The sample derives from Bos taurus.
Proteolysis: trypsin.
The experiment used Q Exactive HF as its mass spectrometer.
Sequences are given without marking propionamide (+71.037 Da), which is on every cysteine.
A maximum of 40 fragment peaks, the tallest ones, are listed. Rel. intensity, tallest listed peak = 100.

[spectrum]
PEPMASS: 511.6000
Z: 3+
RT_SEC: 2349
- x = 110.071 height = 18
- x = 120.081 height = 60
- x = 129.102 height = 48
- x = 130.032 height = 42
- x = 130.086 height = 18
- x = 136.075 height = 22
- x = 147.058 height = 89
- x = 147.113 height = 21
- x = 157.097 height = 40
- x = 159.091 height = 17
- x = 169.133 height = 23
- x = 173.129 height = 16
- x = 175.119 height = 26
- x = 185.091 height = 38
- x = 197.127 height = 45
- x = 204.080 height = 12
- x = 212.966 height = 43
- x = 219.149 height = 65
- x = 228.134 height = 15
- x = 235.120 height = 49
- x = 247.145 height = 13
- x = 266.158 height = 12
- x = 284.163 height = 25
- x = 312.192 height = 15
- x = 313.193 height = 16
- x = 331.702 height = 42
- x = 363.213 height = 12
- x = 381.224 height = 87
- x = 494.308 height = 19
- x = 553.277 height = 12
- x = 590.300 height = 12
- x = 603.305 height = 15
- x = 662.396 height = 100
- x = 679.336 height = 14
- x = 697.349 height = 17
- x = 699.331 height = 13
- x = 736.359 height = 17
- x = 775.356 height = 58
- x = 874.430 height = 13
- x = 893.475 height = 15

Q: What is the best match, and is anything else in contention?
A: SPVAGVEGCPALPHK - very strong

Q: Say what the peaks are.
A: y(1)+ (147.113); y(3)+ (381.224); y(4)+ (494.308); y(6)+ (662.396); y(6)++ (331.702); y(8)+ (893.475); b(2)+ (185.091); b(3)+ (284.163); b(8)+ (697.349); y(1)-H2O+ (129.102); y(1)-NH3+ (130.086); y(2)-H2O+ (266.158); y(3)-H2O+ (363.213); b(8)-H2O+ (679.336); a(2)+ (157.097); internal VAG (228.134); imm H (110.071)

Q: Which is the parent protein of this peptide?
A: Alpha-aminoadipic semialdehyde synthase, mitochondrial (AASS, A8E657), residues 334 to 348.